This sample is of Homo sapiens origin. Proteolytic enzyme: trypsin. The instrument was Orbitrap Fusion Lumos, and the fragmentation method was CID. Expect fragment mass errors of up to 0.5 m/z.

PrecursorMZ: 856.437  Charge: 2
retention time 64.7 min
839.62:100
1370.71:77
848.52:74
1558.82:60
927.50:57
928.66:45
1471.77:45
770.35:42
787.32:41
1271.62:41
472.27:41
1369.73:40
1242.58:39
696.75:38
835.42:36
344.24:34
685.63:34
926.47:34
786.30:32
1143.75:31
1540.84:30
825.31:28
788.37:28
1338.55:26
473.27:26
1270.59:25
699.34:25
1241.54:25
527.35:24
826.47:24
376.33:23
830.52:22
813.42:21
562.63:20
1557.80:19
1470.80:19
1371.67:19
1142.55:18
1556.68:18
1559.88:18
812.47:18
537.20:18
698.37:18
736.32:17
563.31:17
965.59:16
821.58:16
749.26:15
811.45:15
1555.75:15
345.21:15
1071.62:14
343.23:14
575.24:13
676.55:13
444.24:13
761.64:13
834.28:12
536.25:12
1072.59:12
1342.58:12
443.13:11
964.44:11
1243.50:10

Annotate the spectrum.
| m/z | ion |
|---|---|
| 343.23 | b1 |
| 344.24 | y3 |
| 443.13 | y4 |
| 444.24 | a2 |
| 472.27 | b2 |
| 685.63 | y13^2+ |
| 698.37 | b4 |
| 786.30 | y8 |
| 811.45 | b5 |
| 926.47 | b6 |
| 965.59 | b7-H2O |
| 1143.75 | y11 |
| 1369.73 | y13 |
| 1556.68 | b13 |
| 1557.80 | b13 13C |

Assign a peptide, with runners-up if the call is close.
[TMT6plex]-IEPELDGSAQVTSH (0.99)